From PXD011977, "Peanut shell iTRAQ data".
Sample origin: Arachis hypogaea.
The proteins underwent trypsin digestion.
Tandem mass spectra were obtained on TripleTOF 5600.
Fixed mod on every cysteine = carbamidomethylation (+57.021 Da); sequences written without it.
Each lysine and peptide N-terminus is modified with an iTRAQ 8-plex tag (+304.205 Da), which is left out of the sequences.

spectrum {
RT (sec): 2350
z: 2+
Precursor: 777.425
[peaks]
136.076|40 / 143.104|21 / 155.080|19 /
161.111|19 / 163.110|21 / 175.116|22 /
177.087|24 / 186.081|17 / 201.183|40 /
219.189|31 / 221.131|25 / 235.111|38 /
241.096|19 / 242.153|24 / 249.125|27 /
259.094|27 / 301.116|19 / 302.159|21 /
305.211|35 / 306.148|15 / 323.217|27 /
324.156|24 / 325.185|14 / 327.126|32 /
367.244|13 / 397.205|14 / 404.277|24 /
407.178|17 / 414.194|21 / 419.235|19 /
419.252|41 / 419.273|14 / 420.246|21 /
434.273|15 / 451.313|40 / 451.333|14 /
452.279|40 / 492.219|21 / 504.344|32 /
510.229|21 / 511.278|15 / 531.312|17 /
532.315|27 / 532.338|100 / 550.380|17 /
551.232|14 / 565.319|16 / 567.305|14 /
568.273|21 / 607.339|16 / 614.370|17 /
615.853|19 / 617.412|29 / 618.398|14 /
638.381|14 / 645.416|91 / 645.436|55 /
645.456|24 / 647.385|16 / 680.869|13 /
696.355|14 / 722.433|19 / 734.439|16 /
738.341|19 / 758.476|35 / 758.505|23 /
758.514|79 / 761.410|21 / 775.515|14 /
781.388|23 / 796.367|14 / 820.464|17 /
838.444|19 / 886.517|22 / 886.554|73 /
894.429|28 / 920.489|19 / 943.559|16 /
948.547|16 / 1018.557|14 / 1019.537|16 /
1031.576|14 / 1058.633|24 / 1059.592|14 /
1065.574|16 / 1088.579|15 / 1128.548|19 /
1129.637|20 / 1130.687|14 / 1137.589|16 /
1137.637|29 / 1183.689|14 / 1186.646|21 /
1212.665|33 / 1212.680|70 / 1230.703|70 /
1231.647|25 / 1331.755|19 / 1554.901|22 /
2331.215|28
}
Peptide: NLILQGDATFSA
How sure: 99%
Next best: none found
PTMs: only the fixed ones
Chemical formula: C62[13C]7H112N17[15N]O22
Explained intensity: 26%
Measured neutral mass: 1552.835 Da
Cleavage: one end was not made by the enzyme
Order taken from the database: G6-D7, S11-A12
Explained peaks:
177.087	y2
301.116	int(QGD)
305.211	tag ion
306.148	y3-H2O
324.156	y3
419.252	b1
504.344	a2
532.338	b2
645.416	b3
758.505	b4
886.554	b5
1058.633	b7
1129.637	b8
1212.680	b9-H2O
1230.703	b9